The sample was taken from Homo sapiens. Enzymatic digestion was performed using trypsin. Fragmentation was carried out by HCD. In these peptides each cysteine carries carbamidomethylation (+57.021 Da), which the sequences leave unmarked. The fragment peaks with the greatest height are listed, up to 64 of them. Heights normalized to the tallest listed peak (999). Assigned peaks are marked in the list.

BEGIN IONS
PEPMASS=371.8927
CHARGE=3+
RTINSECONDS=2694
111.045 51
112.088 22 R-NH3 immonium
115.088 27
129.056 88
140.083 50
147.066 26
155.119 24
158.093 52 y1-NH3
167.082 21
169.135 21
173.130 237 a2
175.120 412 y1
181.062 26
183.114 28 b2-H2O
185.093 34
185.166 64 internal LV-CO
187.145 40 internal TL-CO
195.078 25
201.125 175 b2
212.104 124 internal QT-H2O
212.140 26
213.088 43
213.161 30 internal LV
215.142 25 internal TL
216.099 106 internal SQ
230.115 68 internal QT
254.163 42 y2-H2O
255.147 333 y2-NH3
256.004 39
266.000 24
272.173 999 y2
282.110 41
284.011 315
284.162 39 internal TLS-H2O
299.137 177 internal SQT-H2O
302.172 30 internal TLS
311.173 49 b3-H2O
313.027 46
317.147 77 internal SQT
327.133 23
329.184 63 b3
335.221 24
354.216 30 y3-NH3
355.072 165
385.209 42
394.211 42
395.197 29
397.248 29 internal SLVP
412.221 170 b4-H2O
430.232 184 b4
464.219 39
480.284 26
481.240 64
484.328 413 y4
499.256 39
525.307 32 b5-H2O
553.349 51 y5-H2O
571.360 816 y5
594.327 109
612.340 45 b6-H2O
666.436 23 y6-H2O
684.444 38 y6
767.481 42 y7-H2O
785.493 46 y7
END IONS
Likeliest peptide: LSQTLSLVPR (0.99)
Precursor mass error: +0.8 ppm
Matched intensity: 77%
Cleavages seen: 7 of 9
Taxon: Homo sapiens